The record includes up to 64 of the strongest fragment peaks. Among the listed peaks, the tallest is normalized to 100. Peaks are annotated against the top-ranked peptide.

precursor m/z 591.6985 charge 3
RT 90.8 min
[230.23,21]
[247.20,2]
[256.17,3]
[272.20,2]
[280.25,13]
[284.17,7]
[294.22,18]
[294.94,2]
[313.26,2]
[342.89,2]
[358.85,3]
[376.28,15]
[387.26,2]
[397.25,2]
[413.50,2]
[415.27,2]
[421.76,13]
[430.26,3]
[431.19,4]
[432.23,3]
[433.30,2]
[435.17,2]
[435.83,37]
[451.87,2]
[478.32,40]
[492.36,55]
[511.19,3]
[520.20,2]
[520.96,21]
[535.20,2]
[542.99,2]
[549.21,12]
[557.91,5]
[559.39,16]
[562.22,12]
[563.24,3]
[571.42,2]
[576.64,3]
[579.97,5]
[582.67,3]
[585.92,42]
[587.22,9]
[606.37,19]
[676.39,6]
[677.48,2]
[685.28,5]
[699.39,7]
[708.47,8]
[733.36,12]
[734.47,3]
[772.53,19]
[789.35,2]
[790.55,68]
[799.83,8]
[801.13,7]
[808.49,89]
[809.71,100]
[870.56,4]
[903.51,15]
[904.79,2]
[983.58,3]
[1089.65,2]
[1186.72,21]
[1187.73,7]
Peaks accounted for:
* 294.22 = b1++
* 342.89 = b2++
* 376.28 = y1+
* 435.83 = b3++
* 492.36 = b4++
* 520.96 = b5++
* 549.21 = b6++
* 559.39 = a1+
* 562.22 = y2+
* 563.24 = y2+ isotope
* 585.92 = precursor-H2O+++
* 587.22 = b1+
* 606.37 = b7++
* 676.39 = y3+
* 677.48 = y3+ isotope
* 699.39 = b8++
* 733.36 = y4+
* 734.47 = y4+ isotope
* 790.55 = y5+
* 870.56 = b3+
* 903.51 = y6+
* 983.58 = b4+
* 1089.65 = y7+
* 1186.72 = y8+
* 1187.73 = y8+ isotope
Peptide call: [+229.1629]-K[+229.1629]PWIGGNWK[+229.1629]
Certainty: 0.99
Alternatives: n/a
Modifications: a TMT 6/10/11-plex tag on the N-terminus, a TMT 6/10/11-plex tag on K1 and a TMT 6/10/11-plex tag on K9
Molecular formula: C77[13C]12H136N17[15N]3O17
Monoisotopic mass: 1772.0706 Da
Error: +1.7 ppm
Explained intensity: 51%
Species: Paratrimastix pyriformis
Residues the ladder does not order: none

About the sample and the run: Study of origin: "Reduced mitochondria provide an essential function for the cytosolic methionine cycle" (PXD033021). Sample organism: Paratrimastix pyriformis. Digestion of the proteins employed trypsin. Instrument and fragmentation method: Orbitrap Fusion, CID. Low-resolution MS/MS; allow 0.5 m/z on fragment masses.